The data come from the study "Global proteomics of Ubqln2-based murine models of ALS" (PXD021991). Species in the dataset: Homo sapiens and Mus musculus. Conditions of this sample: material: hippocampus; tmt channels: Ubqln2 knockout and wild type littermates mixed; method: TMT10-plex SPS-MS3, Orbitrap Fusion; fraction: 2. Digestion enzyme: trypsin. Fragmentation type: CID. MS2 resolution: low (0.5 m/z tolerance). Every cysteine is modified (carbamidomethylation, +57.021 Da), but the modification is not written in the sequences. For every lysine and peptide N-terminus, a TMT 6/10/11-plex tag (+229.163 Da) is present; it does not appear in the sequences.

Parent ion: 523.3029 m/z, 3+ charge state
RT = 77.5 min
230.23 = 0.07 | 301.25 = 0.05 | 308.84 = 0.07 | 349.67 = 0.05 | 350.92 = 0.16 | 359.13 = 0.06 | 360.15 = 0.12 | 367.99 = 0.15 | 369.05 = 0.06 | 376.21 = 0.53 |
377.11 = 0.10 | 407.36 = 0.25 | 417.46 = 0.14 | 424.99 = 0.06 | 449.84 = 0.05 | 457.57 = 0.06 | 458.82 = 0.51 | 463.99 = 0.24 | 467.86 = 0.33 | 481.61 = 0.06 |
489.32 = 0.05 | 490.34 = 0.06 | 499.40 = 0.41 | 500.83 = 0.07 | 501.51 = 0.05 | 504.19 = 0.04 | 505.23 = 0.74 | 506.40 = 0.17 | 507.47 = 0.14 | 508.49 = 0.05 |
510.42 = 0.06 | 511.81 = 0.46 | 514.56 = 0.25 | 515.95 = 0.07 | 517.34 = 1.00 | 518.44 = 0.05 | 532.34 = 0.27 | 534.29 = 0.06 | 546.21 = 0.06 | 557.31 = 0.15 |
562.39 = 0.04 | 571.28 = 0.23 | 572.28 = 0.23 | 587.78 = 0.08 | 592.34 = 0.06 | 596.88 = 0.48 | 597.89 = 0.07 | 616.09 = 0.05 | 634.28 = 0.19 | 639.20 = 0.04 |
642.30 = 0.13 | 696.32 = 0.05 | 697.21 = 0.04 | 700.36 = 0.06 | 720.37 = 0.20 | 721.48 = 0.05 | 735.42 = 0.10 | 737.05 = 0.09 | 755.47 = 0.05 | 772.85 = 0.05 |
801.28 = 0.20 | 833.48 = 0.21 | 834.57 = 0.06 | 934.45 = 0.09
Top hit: DVIYLTEEK
Probability correct: 0.99
Theoretical neutral mass: 1566.8911 Da | Error: -2.7 ppm | Share of listed intensity explained: 53% | Bonds covered: 6 of 8 | Source protein: Ubiquitin-protein ligase E3A (Ube3a, O08759) | Order not shown by the fragments: D1-I3
Annotation:
y4++: 367.99
y1: 376.21
y1 13C: 377.11
b5++: 417.46
b6-H2O++: 458.82
b6++: 467.86
y2: 505.23
precursor-H2O+++: 517.34
b7++: 532.34
b3: 557.31
b8-H2O++: 587.78
b8++: 596.88
y3: 634.28
b4: 720.37
b4 13C: 721.48
y4: 735.42
b5: 833.48
b5 13C: 834.57
b6: 934.45